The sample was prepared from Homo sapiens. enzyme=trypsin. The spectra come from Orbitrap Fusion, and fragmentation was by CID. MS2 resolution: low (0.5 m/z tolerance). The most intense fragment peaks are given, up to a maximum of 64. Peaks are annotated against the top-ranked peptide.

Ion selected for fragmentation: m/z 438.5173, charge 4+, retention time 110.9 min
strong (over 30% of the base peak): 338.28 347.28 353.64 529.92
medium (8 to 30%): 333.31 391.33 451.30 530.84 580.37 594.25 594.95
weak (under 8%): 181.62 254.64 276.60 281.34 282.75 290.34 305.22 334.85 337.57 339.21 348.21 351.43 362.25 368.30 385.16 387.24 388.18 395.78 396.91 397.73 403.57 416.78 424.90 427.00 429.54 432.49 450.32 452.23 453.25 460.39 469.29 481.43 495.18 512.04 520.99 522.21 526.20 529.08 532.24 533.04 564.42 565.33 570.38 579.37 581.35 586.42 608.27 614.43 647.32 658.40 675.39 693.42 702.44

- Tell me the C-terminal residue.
  The residue is lysine (K).

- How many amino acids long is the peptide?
  The peptide has 9 residues.

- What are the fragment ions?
  451.30 y1 +K(tmtpro), 564.42 y2 +L, 416.78 y4^2 +MH, 529.92 y6^2 +PE, 353.64 y6^3, 586.42 y7^2 +I, 391.33 y7^3, 580.37 b2 +FK(tmtpro), 693.42 b3 +I, 347.28 b3^2, 395.78 b4^2 +P, 460.39 b5^2 +E, 594.25 b7^2 +MH, 565.33 y2+i, 581.35 b2+i

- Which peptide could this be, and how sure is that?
  FK(tmtpro)IPEMHLK(tmtpro)
How sure: 99%

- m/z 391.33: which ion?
  Peak m/z 391.33 -> y7^3: the last 7 residues (IPEMHLK), charge 3+.

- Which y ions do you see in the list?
  y1, y2, y4, y6 and y7.

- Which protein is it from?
  Neuroblast differentiation-associated protein AHNAK (AHNAK, Q09666), residues 3733 to 3741.